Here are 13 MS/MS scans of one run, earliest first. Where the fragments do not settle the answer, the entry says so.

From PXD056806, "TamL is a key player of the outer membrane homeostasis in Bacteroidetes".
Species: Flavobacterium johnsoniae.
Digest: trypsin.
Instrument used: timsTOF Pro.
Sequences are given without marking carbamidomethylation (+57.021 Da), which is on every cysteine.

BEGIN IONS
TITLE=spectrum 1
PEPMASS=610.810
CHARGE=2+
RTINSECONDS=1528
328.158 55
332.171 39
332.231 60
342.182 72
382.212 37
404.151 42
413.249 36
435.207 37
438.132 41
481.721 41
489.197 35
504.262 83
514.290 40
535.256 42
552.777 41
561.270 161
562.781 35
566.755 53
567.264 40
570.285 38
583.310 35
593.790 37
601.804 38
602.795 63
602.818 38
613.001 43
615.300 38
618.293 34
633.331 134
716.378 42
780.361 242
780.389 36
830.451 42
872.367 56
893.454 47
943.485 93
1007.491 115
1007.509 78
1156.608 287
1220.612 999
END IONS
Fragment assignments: no assignments
Assignment: none found

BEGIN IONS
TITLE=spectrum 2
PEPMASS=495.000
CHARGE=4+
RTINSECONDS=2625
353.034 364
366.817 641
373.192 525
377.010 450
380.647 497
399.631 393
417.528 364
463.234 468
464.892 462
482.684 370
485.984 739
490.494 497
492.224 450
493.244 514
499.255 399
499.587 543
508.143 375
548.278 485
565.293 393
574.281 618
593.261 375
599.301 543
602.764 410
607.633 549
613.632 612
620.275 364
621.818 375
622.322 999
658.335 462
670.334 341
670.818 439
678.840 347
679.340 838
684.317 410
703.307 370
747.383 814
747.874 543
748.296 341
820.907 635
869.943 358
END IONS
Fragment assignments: no assignments
Assignment: unidentified

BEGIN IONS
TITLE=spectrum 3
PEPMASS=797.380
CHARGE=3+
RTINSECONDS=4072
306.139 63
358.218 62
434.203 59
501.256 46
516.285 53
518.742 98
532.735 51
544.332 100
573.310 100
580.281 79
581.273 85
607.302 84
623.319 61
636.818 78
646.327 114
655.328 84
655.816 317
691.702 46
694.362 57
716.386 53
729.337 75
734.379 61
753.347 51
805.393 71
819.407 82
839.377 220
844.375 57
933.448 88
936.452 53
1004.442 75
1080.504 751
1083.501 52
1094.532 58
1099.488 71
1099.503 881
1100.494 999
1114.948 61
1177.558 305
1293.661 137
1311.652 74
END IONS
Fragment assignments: no assignments
Assignment: unassigned
Some peaks fit a peptide that may have been co-isolated: GFTANKNEAFPIPYSEFNNTK, 3+, precursor 797.05. Ions: y5 623.319, b9 933.448, b10 1080.504, y9 1099.503, b11 1177.558

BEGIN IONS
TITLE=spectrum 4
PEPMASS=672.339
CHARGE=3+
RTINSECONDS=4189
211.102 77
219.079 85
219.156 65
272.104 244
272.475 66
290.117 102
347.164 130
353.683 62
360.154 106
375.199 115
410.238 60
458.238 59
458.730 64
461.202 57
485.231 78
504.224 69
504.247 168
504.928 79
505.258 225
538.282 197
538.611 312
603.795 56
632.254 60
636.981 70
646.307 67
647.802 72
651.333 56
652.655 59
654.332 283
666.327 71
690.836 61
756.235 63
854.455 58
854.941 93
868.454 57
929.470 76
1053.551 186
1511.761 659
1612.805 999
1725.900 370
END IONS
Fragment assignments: no assignments
Assignment: no reliable match

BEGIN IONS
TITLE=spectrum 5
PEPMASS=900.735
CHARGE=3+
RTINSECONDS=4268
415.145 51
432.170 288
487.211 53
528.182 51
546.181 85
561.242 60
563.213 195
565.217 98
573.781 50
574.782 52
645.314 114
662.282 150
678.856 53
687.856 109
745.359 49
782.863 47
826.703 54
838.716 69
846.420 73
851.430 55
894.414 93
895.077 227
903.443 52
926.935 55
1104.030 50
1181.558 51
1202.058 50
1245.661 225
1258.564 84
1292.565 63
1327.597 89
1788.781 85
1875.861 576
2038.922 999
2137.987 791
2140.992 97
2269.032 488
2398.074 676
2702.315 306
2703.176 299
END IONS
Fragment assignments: no assignments
Assignment: no reliable match

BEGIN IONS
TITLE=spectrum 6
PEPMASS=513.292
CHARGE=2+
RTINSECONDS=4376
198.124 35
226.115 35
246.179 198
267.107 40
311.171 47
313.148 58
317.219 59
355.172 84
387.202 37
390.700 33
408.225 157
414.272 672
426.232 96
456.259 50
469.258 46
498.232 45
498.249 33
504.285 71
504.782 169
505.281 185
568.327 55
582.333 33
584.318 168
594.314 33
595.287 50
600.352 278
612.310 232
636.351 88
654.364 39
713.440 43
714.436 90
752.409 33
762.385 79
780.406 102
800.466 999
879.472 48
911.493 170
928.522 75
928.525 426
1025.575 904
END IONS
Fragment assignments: no assignments
Assignment: unknown

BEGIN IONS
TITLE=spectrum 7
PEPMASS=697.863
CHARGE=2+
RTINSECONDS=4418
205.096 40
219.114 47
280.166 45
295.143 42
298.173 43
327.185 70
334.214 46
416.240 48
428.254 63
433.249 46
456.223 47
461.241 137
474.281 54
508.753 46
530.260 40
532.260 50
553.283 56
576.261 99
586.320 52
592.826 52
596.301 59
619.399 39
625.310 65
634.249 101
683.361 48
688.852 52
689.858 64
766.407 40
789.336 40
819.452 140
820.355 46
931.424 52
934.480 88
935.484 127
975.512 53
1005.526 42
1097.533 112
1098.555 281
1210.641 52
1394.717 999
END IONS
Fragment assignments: no assignments
Assignment: unidentified

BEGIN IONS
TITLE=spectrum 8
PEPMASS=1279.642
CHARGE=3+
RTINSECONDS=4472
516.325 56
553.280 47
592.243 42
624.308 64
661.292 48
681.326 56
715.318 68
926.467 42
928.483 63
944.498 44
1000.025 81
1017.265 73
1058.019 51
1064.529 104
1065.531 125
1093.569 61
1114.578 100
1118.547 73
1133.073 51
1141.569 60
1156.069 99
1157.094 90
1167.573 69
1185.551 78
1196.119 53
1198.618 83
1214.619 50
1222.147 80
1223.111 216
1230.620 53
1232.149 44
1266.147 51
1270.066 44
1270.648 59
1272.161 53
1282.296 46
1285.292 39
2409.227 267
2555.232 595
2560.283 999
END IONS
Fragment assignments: no assignments
Assignment: no reliable match

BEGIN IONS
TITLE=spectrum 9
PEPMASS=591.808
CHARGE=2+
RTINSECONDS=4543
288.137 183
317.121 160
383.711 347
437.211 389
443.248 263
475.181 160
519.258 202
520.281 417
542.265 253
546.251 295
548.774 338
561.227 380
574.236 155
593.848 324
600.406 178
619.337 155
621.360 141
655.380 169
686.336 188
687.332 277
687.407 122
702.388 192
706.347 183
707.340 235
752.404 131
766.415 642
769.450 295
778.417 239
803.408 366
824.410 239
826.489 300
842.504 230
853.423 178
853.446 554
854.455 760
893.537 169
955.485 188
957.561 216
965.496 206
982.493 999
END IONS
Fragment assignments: [(383.711, "y6++"), (520.281, "y4"), (546.251, "b5-H2O"), (619.337, "y5"), (766.415, "y6"), (853.446, "y7"), (982.493, "y8")]
Assignment: SLESFVELMK
Posterior probability: 95%
Lower-ranked matches: -
Monoisotopic mass: 1181.6002 Da

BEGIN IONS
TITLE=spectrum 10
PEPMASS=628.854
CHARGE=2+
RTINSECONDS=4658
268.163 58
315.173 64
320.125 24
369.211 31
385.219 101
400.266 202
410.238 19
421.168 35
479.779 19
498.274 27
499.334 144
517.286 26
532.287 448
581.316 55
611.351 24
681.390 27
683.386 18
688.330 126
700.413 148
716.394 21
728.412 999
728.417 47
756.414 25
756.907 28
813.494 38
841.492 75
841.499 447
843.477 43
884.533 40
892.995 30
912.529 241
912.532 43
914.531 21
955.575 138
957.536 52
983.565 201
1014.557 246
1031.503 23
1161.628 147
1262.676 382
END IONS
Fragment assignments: no assignments
Assignment: no confident match
Some peaks fit a peptide that may have been co-isolated: RLDFPVLAAPAVTFGDITEVPKR, 4+, precursor 628.85. Ions: b3 385.219, y3 400.266, y4 499.334, b4 532.287, b6 728.412, b7 841.492, b8 912.532, y8 957.536, b9 983.565, y9 1014.557, y10 1161.628, y11 1262.676

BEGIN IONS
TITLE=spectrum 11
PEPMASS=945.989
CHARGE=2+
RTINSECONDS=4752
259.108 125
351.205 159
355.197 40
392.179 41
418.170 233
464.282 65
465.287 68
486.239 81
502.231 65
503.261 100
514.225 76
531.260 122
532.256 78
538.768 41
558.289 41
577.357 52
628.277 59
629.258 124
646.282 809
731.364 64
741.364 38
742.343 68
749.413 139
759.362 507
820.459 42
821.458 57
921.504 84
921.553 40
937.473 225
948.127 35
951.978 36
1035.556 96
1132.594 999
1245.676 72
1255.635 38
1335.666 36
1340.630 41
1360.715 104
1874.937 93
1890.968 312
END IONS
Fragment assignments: no assignments
Assignment: unassigned

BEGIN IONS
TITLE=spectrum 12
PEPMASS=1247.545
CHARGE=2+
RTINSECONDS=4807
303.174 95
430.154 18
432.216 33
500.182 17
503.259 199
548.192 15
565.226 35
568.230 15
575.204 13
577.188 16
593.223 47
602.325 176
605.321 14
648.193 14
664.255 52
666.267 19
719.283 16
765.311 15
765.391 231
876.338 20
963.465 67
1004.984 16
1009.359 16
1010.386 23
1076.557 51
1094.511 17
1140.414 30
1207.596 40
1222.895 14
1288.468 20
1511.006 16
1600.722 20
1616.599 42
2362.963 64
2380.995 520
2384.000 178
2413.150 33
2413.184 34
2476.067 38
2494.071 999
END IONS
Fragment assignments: no assignments
Assignment: unknown

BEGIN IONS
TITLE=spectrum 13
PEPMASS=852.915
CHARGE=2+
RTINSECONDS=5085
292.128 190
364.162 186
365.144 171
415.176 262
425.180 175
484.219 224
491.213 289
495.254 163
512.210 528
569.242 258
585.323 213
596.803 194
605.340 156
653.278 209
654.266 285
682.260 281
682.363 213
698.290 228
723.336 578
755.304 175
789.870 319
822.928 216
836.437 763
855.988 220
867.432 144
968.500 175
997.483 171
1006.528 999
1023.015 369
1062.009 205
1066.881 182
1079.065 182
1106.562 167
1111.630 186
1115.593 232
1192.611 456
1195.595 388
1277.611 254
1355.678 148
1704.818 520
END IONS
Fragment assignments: no assignments
Assignment: unassigned
Some peaks fit a peptide that may have been co-isolated: SGFGYWGILNNNAYK, 2+, precursor 852.41. Ions: b3 292.128, y4 495.254, b5 512.210, b6 698.290, y9 1006.528, y10 1192.611, y11 1355.678